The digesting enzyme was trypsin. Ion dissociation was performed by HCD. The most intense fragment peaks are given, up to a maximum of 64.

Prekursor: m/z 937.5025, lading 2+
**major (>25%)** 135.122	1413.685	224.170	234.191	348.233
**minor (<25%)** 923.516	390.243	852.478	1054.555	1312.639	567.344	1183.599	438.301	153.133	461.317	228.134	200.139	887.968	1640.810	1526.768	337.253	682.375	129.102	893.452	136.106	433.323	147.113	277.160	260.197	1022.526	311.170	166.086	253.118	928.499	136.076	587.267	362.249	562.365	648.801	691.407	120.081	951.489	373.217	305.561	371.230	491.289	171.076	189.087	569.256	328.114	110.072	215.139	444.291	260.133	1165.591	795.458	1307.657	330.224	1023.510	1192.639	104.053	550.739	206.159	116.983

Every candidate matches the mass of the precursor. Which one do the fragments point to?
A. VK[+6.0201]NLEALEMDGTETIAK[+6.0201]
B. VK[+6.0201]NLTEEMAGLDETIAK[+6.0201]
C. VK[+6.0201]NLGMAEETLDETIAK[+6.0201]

VK[+6.0201]NLTEEMAGLDETIAK[+6.0201], labeled B. b and y ions that find a matching peak: 13 for A, 25 for B and 16 for C.

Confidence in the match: almost certain, 99%
Explained peaks:
  104.053 Imm-M
  135.122 y(1)-H2O
  136.106 y(1)-NH3
  153.133 y(1)
  200.139 internal NL-CO
  206.159 y(2)-H2O
  215.139 internal LT
  224.170 y(2)
  228.134 internal NL
  234.191 b(2)
  330.224 b(3)-H2O
  337.253 y(3)
  348.233 b(3)
  362.249 internal K[+6.0201]NL
  433.323 a(4)
  438.301 y(4)
  444.291 b(4)-NH3
  461.317 b(4)
  562.365 b(5)
  567.344 y(5)
  682.375 y(6)
  691.407 b(6)
  795.458 y(7)
  852.478 y(8)
  887.968 y(16)++
  923.516 y(9)
  928.499 prec-H2O++
  951.489 b(8)
  1022.526 b(9)
  1054.555 y(10)
  1165.591 y(11)-H2O
  1183.599 y(11)
  1192.639 b(11)
  1307.657 b(12)
  1312.639 y(12)
  1413.685 y(13)
  1526.768 y(14)
  1640.810 y(15)